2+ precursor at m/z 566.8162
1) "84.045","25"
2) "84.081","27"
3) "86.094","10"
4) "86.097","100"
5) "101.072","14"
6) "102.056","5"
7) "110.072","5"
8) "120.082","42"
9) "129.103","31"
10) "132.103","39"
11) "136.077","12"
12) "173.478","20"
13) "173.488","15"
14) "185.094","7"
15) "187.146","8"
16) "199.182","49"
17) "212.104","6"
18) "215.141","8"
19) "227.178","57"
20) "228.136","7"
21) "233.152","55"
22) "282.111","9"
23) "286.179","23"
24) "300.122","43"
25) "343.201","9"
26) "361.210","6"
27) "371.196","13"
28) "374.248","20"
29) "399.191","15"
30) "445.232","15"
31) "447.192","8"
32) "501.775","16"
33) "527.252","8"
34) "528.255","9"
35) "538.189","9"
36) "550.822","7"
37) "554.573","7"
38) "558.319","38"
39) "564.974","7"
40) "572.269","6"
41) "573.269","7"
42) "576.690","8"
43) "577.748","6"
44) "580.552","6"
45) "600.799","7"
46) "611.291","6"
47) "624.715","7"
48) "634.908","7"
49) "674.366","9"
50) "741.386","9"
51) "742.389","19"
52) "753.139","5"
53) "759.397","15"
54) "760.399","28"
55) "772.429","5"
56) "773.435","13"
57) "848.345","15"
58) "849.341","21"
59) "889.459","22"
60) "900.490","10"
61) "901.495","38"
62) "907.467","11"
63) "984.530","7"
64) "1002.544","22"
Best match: LLFPSDVQTL
Certainty: 99%
Modifications: none
Molecular formula: C53H85N11O16
Monoisotopic mass: 1131.6176 Da
Error: +0.2 ppm
Cleavages seen: 5 of 9
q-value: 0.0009
Species: Homo sapiens
Measured neutral mass: 1131.618 Da
Annotated peaks: 84.045: imm Q-17, 86.097: imm L/I, 101.072: imm Q, 120.082: imm F, 132.103: y1, 185.094: internal-PS, 199.182: a2, 215.141: y2-18, 227.178: b2, 228.136: internal-VQ, 233.152: y2, 282.111: internal-PSD-18, 300.122: internal-PSD, 343.201: y3-18, 361.210: y3, 374.248: b3, 399.191: internal-PSDV, 447.192: internal-FPSD, 527.252: internal-PSDVQ, 741.386: y7-18, 759.397: y7, 772.429: b7, 900.490: b8

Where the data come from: Biological source: Homo sapiens. Conditions of this sample: run type: fraction series; strain: SK-N-MC expressing HLA-A*02:01; material: cells; health: Ewing sarcoma; treatment: interferon gamma; dose: 100 IU/mL; time: 24 h; extract: HLA class I peptides (bb7.2 immunoprecipitation); fraction: 9. Prep note: protease digestion skipped. Which instrument and fragmentation? Orbitrap Fusion and HCD.